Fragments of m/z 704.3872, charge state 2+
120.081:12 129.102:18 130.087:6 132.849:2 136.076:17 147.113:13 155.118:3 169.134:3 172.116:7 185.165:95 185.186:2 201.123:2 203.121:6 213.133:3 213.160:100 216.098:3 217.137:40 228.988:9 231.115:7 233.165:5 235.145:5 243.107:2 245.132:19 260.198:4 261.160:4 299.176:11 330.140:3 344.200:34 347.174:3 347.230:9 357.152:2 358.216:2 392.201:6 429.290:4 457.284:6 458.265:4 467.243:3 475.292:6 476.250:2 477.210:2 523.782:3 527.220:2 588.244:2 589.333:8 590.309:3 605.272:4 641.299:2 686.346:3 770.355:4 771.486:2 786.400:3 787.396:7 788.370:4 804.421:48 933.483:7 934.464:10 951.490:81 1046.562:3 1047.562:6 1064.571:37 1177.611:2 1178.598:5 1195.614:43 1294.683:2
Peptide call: LVMLFTNNQSIK
Reliability: firm
PTMs: none
Measured neutral mass: 1406.760 Da
Residues whose order the peaks leave open: T6-N7
Marked peaks:
- immonium F, 120.08
- y1-H2O, 129.10
- y1-NH3, 130.09
- y1, 147.11
- a2, 185.17
- internal SI, 201.12
- internal VM-CO, 203.12
- b2, 213.16
- internal TN, 216.10
- internal ML-CO, 217.14
- internal VM, 231.12
- internal LF-CO, 233.17
- internal NQ, 243.11
- internal ML, 245.13
- y2, 260.20
- internal LF, 261.16
- internal TNN, 330.14
- b3, 344.20
- y3, 347.23
- internal NNQ, 357.15
- internal MLF, 392.20
- a4, 429.29
- b4, 457.28
- y4-NH3, 458.27
- y8-H2O^2, 467.24
- y4, 475.29
- y8^2, 476.25
- internal FTNN, 477.21
- y9-H2O^2, 523.78
- y5, 589.33
- y6-NH3, 686.35
- y7-NH3, 787.40
- y7, 804.42
- b8, 933.48
- y8-NH3, 934.46
- y8, 951.49
- y9-H2O, 1046.56
- y9, 1064.57
- y10-H2O, 1177.61
- y10-NH3, 1178.60
- y10, 1195.61
- y11, 1294.68

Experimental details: Sample conditions: organism: Metallosphaera javensis; material: whole cells; treatment: none (host monoculture). Digestion was done with trypsin. Instrument and fragmentation method: Orbitrap Exploris 480, HCD.